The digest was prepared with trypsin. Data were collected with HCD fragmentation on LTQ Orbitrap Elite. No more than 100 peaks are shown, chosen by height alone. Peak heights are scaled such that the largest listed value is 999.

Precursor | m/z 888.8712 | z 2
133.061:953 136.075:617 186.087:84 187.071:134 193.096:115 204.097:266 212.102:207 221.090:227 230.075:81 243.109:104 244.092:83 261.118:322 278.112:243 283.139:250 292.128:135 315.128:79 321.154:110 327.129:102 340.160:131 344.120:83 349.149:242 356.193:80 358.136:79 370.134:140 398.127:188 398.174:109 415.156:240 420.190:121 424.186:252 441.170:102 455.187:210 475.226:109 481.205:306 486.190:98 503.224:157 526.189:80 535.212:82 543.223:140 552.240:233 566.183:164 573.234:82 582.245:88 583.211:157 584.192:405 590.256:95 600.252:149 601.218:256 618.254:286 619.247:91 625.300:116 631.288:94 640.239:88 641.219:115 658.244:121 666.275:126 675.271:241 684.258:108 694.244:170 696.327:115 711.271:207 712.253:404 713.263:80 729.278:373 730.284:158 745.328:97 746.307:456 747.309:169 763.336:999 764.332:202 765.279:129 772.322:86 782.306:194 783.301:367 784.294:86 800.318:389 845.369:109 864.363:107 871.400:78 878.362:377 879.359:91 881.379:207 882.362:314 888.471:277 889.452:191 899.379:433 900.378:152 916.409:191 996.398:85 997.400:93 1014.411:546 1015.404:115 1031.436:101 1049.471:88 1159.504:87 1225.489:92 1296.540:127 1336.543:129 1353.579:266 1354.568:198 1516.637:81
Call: GGDNAGEGAAVDPNAGYGAN
Estimated confidence: 98%
PTMs: none; Molecular formula: C71H105N23O31; Theoretical neutral mass: 1775.7347 Da; Explained intensity: 74%; Bond coverage: 16 of 19; Peptide ends: one end was not made by the enzyme; Stretches of unproven order: G1-D3, G6-E7
Explained peaks: {"133.061": "y1+", "136.075": "imm Y", "186.087": "y2-H2O+", "187.071": "y2-NH3+", "193.096": "GY-CO internal", "204.097": "y2+", "212.102": "PN internal", "221.090": "GY internal", "230.075": "b3+", "243.109": "y3-H2O+", "244.092": "y3-NH3+", "261.118": "y3+", "278.112": "GYG internal", "283.139": "PNA internal", "292.128": "AGY internal", "315.128": "AGEG internal", "327.129": "DPN internal", "340.160": "PNAG internal", "344.120": "b4+", "349.149": "AGYG internal", "358.136": "GDNA internal", "398.127": "b5-NH3+", "415.156": "b5+", "424.186": "y4+", "481.205": "y5+", "503.224": "PNAGY internal", "535.212": "y6-NH3+", "552.240": "y6+", "583.211": "b7-H2O+", "584.192": "b7-NH3+", "601.218": "b7+", "640.239": "b8-H2O+", "641.219": "b8-NH3+", "658.244": "b8+", "666.275": "y7+", "711.271": "b9-H2O+", "712.253": "b9-NH3+", "729.278": "b9+", "730.284": "b9+ iso1", "746.307": "y8-NH3+", "747.309": "y8-NH3+ iso1", "763.336": "y8+", "772.322": "a10+", "782.306": "b10-H2O+", "783.301": "b10-NH3+", "800.318": "b10+", "878.362": "y9+", "879.359": "y9+ iso1", "881.379": "b11-H2O+", "882.362": "b11-NH3+", "899.379": "b11+", "900.378": "b11+ iso1", "996.398": "b12-H2O+", "997.400": "b12-NH3+", "1014.411": "b12+", "1031.436": "y11-NH3+", "1159.504": "y13-NH3+", "1225.489": "b14+", "1296.540": "b15+", "1336.543": "b16-NH3+", "1353.579": "b16+", "1516.637": "b17+"}